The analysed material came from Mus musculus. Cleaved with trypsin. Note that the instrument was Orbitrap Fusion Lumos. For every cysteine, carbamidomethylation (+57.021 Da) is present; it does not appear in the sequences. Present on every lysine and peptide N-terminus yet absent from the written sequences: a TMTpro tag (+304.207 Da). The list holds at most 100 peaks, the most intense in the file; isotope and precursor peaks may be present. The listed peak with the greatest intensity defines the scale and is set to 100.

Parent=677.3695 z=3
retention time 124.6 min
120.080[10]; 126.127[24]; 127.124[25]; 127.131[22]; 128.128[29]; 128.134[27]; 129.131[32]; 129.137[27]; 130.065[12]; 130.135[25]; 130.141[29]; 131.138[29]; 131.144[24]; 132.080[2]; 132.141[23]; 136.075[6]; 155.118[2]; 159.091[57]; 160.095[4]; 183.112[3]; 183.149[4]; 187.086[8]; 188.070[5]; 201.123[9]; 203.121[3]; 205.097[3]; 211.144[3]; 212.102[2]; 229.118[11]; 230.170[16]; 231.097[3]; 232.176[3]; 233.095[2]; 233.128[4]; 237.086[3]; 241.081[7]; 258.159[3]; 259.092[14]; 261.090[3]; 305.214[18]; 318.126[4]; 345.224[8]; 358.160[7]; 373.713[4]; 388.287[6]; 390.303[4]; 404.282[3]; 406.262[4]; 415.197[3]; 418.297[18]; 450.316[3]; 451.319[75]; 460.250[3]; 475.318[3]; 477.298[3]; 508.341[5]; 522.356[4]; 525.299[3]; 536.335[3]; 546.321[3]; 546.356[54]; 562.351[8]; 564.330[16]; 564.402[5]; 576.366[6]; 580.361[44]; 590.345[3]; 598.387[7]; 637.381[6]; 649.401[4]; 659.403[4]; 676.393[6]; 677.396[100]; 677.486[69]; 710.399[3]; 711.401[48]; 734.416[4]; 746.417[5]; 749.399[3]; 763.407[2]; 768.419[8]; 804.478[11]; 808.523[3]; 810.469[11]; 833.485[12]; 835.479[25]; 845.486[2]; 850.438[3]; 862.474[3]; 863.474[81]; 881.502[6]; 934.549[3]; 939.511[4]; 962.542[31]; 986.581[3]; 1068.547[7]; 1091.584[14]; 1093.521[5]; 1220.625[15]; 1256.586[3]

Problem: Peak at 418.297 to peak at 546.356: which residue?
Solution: Gap: 128.059 | Match: glutamine (Q) | Residue mass: 128.059

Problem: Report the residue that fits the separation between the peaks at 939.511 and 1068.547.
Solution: For a gap of 129.036, the match is glutamate (E), with residue mass 129.043.

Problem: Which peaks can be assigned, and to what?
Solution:
ion	m/z
tag reporter	126.127
tag reporter	127.124
tag reporter	127.131
tag reporter	128.128
tag reporter	128.134
tag reporter	129.131
tag reporter	129.137
tag reporter	130.135
tag reporter	130.141
tag reporter	131.138
tag reporter	131.144
tag reporter	132.141
Imm-W	159.091
Imm-W+i	160.095
int VE-CO	201.123
int VE	229.118
int EE-CO	231.097
int ME-CO	233.095
int EE-H2O	241.081
int EE	259.092
int ME	261.090
whole tag	305.214
int MW	318.126
int VEE	358.160
a1	390.303
int WVE	415.197
b1	418.297
y1	451.319
b2	546.356
y2-H2O	562.351
y2	580.361
a3	649.401
y3	711.401
y4	810.469
a4	835.479
b4	863.474
a5	934.549
y5	939.511
b5	962.542
y6	1068.547
b6	1091.584
b7	1220.625

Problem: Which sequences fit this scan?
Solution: LQMWVEEVMEK (firm)

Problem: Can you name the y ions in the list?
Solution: y1, y2, y3, y4, y5 and y6.

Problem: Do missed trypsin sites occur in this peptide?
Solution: Count: 0.